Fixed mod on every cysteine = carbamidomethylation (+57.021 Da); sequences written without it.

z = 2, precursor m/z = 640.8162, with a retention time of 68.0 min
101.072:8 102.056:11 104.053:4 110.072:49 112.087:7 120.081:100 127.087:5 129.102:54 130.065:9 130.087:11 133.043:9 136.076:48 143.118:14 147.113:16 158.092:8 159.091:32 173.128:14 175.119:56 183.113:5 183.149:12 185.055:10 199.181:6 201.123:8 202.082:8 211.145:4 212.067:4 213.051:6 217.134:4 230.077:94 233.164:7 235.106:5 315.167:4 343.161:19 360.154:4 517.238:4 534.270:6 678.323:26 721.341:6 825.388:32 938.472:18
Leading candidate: DNILFGSPFDR
Reliability: 99%
PTMs: none
Matched intensity: 53%
Bond coverage: 6 of 10
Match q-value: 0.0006
Residues whose order the peaks leave open: D1-N2, G6-S7, P8-D10
Peaks accounted for:
  120.081 imm F
  230.077 b2
  175.119 y1
  825.388 y7
  678.323 y6
  343.161 b3
  938.472 y8
  158.092 y1-NH3
  202.082 a2
  112.087 imm R-NH3
  213.051 b2-NH3
  534.270 y4
  517.238 y4-NH3
  315.167 a3
  212.067 b2-H2O
  360.154 int(PFD)

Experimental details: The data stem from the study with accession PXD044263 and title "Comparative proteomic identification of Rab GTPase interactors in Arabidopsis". The sample under study is from Arabidopsis thaliana. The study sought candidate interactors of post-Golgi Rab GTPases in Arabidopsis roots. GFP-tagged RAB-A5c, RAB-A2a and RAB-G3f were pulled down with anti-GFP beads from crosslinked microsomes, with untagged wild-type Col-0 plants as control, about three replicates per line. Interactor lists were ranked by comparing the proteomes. Sample details: strain: Col-0; material: roots; treatment: naphthyl acetic acid; dose: 5 µM; time: 3 days after treatment (17 days growth); medium: 0.3x Murashige and Skoog, 1% sucrose, liquid; extract: anti-GFP co-immunoprecipitation of crosslinked microsomes. The enzyme used for digestion was trypsin. Recorded on Q Exactive.